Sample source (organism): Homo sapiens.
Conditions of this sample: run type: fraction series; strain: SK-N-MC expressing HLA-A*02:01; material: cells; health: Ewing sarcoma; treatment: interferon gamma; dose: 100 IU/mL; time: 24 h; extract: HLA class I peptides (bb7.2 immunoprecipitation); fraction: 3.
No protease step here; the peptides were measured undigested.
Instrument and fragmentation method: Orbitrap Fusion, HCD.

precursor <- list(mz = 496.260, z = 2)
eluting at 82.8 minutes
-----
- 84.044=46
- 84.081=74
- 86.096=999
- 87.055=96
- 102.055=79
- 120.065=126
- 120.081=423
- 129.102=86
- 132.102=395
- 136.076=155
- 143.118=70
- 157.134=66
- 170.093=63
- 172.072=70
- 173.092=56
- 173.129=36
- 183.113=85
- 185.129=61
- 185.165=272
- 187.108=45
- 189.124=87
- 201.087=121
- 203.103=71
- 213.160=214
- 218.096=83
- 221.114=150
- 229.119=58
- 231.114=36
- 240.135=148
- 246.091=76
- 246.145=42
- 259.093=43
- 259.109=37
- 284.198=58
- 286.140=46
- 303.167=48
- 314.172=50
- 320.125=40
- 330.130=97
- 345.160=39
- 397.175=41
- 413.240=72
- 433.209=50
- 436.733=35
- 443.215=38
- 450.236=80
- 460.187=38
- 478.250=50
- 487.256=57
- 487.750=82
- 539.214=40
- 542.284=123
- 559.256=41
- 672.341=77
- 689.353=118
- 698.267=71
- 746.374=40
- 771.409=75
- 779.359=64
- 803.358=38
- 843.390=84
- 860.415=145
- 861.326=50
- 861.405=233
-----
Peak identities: y(1) 132.102, y(2) 246.145, y(3) 303.167, y(4) 450.236, y(7) 779.359, b(2) 213.160, b(3) 284.198, b(4) 413.240, b(5) 542.284, b(6) 689.353, b(7) 746.374, b(8) 860.415, y(2)-NH3 229.119, y(3)-NH3 286.140, y(4)-NH3 433.209, b(8)-NH3 843.390, a(2) 185.165, precursor-H2O^2 487.256, precursor-NH3^2 487.750, int(LA-CO) 157.134, int(GN) 172.072, int(AE-CO) 173.092, int(LA) 185.129, int(AE) 201.087, int(EE) 259.093, int(LAE) 314.172, int(AEE) 330.130, int(LAEE) 443.215, imm E-H2O 84.044, imm L/I 86.096, imm N 87.055, imm E 102.055, imm F 120.081
Best hit: VLAEEFGNL (confidence 99%)
Modified residues: none; Elemental formula: C45H70N10O15; Monoisotopic mass: 990.5022 Da; Share of listed intensity explained: 65%; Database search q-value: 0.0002; Source protein: DNA-directed RNA polymerase III subunit RPC2 (POLR3B, Q9NW08); Organism: Homo sapiens; Precursor neutral mass: 990.505 Da; Order taken from the database: V1-L2